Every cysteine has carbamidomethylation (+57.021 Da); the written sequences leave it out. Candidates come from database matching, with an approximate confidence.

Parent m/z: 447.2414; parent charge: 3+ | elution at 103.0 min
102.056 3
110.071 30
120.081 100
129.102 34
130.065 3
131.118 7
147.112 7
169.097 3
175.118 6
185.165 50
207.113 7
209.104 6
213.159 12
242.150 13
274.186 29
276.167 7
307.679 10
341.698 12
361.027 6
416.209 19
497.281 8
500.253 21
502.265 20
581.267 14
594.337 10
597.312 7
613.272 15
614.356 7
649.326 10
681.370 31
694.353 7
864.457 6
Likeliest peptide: LQVPAHLGYGER
ID confidence: 0.99
Runners-up: none in contention
Molecular formula: C60H94N18O17
Error: -1.5 ppm
Intensity explained: 22%
Bond coverage: 6 of 11
Protein match: Peptidyl-prolyl cis-trans isomerase (PP_4313, Q88EY7)
Position in protein: 76-87
Organism: Pseudomonas putida
Residues whose order the peaks leave open: L1-Q2, P4-A5, G8-E11
Fragment assignments: 102.056 = imm E | 110.071 = imm H | 175.118 = y1+ | 242.150 = b2+ | 416.209 = y7++ | 500.253 = y9++ | 581.267 = y5+ | 694.353 = y6+

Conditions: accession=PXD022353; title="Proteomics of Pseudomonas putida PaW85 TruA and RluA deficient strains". The sample originates from Pseudomonas putida KT2440. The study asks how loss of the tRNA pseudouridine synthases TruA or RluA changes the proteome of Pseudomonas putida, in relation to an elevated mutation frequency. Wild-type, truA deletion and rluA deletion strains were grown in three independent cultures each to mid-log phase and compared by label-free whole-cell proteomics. The sample: strain: PaW85 (KT2440 isogenic); material: whole cells; genotype: truA deletion; medium: M9 glucose + casamino acids; time: mid-log phase. For digestion, trypsin was used. Which instrument? LTQ Orbitrap XL.